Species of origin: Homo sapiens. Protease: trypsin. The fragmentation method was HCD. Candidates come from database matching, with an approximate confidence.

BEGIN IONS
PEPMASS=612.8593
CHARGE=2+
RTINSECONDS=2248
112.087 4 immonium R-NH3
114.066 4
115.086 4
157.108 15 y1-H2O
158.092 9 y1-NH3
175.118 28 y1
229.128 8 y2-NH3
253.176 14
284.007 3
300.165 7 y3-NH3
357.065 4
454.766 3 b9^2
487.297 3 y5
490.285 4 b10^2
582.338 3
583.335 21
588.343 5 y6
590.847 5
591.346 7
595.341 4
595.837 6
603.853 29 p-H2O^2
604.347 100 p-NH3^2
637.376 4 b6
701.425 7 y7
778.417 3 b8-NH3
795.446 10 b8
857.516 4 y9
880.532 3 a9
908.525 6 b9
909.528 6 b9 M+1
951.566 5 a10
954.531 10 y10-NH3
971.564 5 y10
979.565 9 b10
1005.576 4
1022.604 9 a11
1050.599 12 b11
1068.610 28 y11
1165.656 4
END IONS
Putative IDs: {"RPNGVITGLAAR": 0.99}
Monoisotopic mass: 1223.7099 Da; Error: -4.7 ppm; Bonds covered: 10 of 11; Source protein: UAP56-interacting factor (FYTTD1, Q96QD9); Position in protein: 97-108; Measured neutral mass: 1223.704 Da